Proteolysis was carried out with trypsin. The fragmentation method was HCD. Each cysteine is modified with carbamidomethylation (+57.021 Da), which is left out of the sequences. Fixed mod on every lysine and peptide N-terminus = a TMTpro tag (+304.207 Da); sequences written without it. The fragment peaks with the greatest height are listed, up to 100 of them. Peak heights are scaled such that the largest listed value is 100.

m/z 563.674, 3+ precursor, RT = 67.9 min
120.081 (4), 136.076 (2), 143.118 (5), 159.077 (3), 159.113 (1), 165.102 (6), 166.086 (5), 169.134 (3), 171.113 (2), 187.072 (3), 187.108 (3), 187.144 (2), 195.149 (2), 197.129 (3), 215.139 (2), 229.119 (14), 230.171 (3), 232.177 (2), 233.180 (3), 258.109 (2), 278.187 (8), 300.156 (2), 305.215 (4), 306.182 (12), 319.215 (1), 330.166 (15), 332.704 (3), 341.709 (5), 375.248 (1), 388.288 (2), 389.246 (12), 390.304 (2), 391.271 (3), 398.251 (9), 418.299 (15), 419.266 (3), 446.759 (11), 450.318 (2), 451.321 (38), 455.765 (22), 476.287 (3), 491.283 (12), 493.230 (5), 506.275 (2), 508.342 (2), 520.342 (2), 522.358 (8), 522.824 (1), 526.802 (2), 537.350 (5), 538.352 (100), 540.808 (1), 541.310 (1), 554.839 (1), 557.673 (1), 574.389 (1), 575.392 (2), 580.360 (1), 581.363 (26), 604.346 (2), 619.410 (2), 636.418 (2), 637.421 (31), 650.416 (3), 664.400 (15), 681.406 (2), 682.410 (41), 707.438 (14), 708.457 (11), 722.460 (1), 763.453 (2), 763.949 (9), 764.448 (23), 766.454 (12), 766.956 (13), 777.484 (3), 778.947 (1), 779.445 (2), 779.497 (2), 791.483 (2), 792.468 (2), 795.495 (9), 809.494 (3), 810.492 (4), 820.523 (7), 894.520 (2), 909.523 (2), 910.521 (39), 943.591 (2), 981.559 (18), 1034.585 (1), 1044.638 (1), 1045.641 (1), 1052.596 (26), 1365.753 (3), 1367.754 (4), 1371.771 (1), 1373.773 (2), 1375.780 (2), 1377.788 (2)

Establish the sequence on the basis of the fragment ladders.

Precursor at m/z 563.674 and 3+, hence neutral mass 1688.000 Da.

Series: y; read from: C-terminus; start: water plus a proton (19.018):
y1 451.321: +432.303 = K(+304.21)
y2 538.352: +87.031 = S
y3 637.421: +99.069 = V
y4 708.457: +71.036 = A
y5 779.497: +71.040 = A
y6 894.520: +115.023 = D
From the final y ion to the full peptide (MH+): 794.49 = an open gap

Beginning at a proton (1.007), read the b ions from the N-terminus:
b1 418.299: +417.292 = L/I with the terminal +304.21
b2 581.363: +163.064 = Y
b3 682.410: +101.047 = T
b4 795.495: +113.085 = L/I
b5 910.521: +115.026 = D
b6 981.559: +71.038 = A
b7 1052.596: +71.037 = A
Final b -> MH+ less water: 618.40 = tentatively K(+304.21) + W, order unknown

matched_peptide = IYTLDAAVSK; calculated_mass = 1688.001 Da. Caveat: nothing in these steps tells L from I.

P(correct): 0.99
Assignments: 136.076 [imm Y], 143.118 [AV-CO internal], 159.077 [DA-CO internal], 159.113 [VS-CO internal], 171.113 [AV internal], 187.072 [DA internal], 187.108 [VS internal], 187.144 [TL-CO internal], 197.129 [TL-H2O internal], 215.139 [TL internal], 229.119 [LD internal], 258.109 [DAA internal], 300.156 [LDA internal], 305.215 [intact tag], 319.215 [y3++], 330.166 [TLD internal], 390.304 [a1], 418.299 [b1], 451.321 [y1], 493.230 [YTLD internal], 520.342 [y2-H2O], 538.352 [y2], 557.673 [parent-H2O+++], 581.363 [b2], 619.410 [y3-H2O], 637.421 [y3], 664.400 [b3-H2O], 682.410 [b3], 708.457 [y4], 777.484 [b4-H2O], 779.497 [y5], 795.495 [b4], 894.520 [y6], 910.521 [b5], 981.559 [b6], 1034.585 [b7-H2O], 1052.596 [b7]